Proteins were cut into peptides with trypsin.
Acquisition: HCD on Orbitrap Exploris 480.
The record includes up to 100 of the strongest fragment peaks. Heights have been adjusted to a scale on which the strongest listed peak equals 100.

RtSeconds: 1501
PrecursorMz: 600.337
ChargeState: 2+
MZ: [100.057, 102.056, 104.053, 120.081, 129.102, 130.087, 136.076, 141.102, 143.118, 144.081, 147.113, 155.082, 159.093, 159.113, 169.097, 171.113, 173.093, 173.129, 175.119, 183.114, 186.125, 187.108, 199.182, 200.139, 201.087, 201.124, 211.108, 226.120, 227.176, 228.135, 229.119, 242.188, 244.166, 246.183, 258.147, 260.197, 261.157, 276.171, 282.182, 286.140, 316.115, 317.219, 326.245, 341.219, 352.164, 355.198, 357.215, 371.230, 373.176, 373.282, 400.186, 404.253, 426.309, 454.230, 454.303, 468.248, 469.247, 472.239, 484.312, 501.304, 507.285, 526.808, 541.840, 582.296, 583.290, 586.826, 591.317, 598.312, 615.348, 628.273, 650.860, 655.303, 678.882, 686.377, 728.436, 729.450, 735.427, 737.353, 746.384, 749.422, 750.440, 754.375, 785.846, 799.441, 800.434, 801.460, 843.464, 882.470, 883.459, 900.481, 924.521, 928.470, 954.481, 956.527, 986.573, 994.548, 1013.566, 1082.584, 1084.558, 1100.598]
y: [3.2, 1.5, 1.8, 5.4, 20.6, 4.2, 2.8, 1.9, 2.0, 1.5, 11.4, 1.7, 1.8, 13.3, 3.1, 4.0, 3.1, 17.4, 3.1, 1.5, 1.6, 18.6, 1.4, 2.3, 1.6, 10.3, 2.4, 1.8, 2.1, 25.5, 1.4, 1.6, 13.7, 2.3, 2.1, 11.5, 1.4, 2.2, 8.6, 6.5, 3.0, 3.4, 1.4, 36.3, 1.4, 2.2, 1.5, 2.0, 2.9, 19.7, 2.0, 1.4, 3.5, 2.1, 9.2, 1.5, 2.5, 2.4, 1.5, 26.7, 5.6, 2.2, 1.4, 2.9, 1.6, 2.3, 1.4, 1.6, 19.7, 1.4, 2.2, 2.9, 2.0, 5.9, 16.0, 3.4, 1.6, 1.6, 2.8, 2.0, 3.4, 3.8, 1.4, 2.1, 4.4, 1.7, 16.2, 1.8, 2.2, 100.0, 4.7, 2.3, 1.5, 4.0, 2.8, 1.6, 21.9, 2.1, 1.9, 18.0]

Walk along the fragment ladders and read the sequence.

Given a precursor m/z of 600.337 and a charge of 2+, the neutral mass equals 1198.659 Da.

In the y series, reading runs from the C-terminus and begins at water plus a proton (19.018):
y1 147.113: +128.095 = K
y2 246.183: +99.070 = V
y3 317.219: +71.036 = A
y4 404.253: +87.034 = S
y5 501.304: +97.051 = P
y6 615.348: +114.044 = N
y7 728.436: +113.088 = L/I
y8 843.464: +115.028 = D
y9 900.481: +57.017 = G
y10 1013.566: +113.085 = L/I
y11 1100.598: +87.032 = S
Step from the last y ion to MH+: 99.07 = V

b ions, from the N-terminus, starting at a proton (1.007):
b2 187.108: +186.101 = a mass that would fit S + V
b4 357.215: +170.107 = a mass that would fit A + V, or G + L/I
b5 472.239: +115.024 = D
b? 883.459: +411.220 = a gap, left open
From the last b ion to the whole peptide (MH+ - H2O): 298.20 = a gap, left open

The matched peptide is VSIGDINPSAVK, calculated mass 1198.656 Da. Caveat: nothing in these steps tells L from I.

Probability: 0.99
Peaks accounted for: 900.481 -> y9, 501.304 -> y5, 228.135 -> IN internal, 1013.566 -> y10, 129.102 -> y1-H2O, 615.348 -> y6, 187.108 -> b2, 1100.598 -> y11, 173.129 -> SI-CO internal, 843.464 -> y8, 728.436 -> y7, 159.113 -> a2, 147.113 -> y1, 201.124 -> SI internal, 282.182 -> b3-H2O, 286.140 -> IGD internal, 507.285 -> y10 2+, 130.087 -> y1-NH3, 171.113 -> IG internal, 317.219 -> y3, 169.097 -> b2-H2O, 373.176 -> SIGD internal, 472.239 -> b5, 200.139 -> IN-CO internal, 246.183 -> y2, 355.198 -> PSAV internal, 883.459 -> b9, 1082.584 -> y11-H2O, 258.147 -> SIG internal, 454.230 -> b5-H2O, 400.186 -> GDIN internal, 143.118 -> IG-CO internal, 882.470 -> y9-H2O, 183.114 -> SI-H2O internal, 357.215 -> b4, 404.253 -> y4, 229.119 -> DI internal